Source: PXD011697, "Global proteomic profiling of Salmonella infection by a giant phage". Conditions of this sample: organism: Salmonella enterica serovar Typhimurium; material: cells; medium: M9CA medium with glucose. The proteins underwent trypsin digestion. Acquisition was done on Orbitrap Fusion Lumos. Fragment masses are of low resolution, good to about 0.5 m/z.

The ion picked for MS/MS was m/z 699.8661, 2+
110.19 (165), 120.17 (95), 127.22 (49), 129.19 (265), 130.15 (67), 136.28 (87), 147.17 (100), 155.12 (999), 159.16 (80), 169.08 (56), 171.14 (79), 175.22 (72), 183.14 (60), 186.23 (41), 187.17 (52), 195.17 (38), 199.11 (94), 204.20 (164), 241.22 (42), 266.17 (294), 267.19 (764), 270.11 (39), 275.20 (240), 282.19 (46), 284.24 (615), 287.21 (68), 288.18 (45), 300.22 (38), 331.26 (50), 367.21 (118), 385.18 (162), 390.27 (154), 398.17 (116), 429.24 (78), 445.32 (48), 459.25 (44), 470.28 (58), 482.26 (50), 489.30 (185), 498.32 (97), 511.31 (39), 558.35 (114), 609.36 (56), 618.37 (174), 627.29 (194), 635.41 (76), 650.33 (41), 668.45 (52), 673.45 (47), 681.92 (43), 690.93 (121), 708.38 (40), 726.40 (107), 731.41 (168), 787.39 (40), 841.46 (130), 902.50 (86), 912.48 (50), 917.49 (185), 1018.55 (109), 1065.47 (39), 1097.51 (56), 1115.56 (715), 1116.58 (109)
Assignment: [+26.0157]-EKPTWLEVDAGK (uncertain)
Ion assignments: 129.19 = y1-H2O, 147.17 = y1, 159.16 = immonium W, 186.23 = y2-H2O, 187.17 = y2-NH3, 204.20 = y2, 266.17 = b2-H2O, 267.19 = b2-NH3, 275.20 = y3, 284.24 = b2, 390.27 = y4, 459.25 = y8++, 482.26 = b4, 489.30 = y5, 558.35 = y10++, 618.37 = y6, 650.33 = b5-H2O, 668.45 = b5, 690.93 = p-H2O++, 731.41 = y7, 917.49 = y8, 1018.55 = y9, 1097.51 = y10-H2O, 1115.56 = y10, 1116.58 = y10 isotope